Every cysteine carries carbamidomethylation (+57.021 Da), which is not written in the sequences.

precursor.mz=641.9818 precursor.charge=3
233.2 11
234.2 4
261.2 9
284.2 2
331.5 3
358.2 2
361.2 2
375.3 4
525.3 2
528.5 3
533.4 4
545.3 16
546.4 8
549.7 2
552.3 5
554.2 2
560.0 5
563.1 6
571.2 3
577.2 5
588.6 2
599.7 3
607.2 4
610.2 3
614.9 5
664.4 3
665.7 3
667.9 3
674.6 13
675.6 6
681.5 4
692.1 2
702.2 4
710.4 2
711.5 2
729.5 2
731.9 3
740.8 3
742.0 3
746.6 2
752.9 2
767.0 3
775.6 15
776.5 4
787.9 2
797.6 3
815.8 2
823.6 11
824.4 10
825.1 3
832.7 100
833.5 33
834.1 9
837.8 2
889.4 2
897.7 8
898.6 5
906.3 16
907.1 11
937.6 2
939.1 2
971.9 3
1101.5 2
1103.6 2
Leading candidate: IFNSDGPQKDCVW[Oxidation]TIK, likely, 75%
Marked peaks:
233.2	a2
261.2	b2
361.2	y3
375.3	b3
533.4	y8²⁺
545.3	y4-H2O
546.4	y4-H2O iso1
577.2	b5
674.6	y11²⁺
681.5	b12²⁺
731.9	y12²⁺
775.6	y13²⁺
823.6	y14-H2O²⁺ or b14-H2O²⁺
832.7	y14²⁺ or b14²⁺
906.3	y15²⁺

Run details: Material from Sus scrofa domesticus was analysed. The sample: strain: Pietrain; material: ejaculated spermatozoa; health: mature fertile; fraction: gel band 18; extract: SDS extraction, SDS-PAGE in-gel tryptic digest. Proteins were proteolysed with trypsin. How were the spectra acquired? On LTQ Orbitrap Velos, using CID. The fragment scans are low resolution (about ±0.5 m/z).